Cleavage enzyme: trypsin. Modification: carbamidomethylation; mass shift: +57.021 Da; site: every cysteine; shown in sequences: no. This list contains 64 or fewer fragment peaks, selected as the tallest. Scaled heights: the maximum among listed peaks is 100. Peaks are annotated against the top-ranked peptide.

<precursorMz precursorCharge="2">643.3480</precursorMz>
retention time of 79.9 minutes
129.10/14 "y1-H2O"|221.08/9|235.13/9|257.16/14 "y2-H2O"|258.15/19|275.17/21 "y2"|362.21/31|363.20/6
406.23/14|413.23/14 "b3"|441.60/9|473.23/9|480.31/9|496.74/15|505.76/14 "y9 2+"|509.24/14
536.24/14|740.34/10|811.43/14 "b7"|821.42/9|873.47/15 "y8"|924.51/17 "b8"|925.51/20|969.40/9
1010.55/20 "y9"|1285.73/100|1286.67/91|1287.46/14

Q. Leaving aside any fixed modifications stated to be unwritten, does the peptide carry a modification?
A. None.

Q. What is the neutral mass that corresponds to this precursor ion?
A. In daltons, 1284.681, from (m/z − 1.00728) × 2.

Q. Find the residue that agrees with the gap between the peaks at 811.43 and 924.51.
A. The gap equals 113.08 and corresponds to leucine or isoleucine (L/I), which has a residue mass of 113.08.

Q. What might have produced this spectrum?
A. KFHNQGVISQK
Probability correct: 0.99
Close rivals: -

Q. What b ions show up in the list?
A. b3, b7 and b8.

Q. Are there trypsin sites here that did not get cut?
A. The peptide has 1, after K1.

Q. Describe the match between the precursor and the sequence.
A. Expected m/z 643.3542; deviation -9.7 ppm.

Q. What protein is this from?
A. Putative outer membrane protein (NCTC13338_00366, A0A377IPS7, Helicobacter pylori), residues 1203 to 1213 (not unique: other genes encoding it, 34).